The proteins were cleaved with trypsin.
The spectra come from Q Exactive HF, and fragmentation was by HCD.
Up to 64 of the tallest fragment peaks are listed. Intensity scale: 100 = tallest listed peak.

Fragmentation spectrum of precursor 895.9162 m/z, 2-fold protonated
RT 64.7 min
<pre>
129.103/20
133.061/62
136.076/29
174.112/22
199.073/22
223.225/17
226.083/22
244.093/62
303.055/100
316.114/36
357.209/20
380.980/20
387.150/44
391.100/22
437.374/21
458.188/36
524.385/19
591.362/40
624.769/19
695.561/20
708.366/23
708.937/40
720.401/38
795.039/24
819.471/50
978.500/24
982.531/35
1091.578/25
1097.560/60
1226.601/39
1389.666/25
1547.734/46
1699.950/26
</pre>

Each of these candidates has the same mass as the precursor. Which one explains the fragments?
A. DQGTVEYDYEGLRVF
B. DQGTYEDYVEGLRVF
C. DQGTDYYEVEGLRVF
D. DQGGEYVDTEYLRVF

DQGTYEDYVEGLRVF, candidate B.

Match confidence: very strong
Matched peaks: 136.076 is immonium Y, 226.083 is b(2)-H2O, 244.093 is b(2), 591.362 is y(5), 720.401 is y(6), 819.471 is y(7), 982.531 is y(8), 1097.560 is y(9), 1226.601 is y(10), 1389.666 is y(11), 1547.734 is y(13)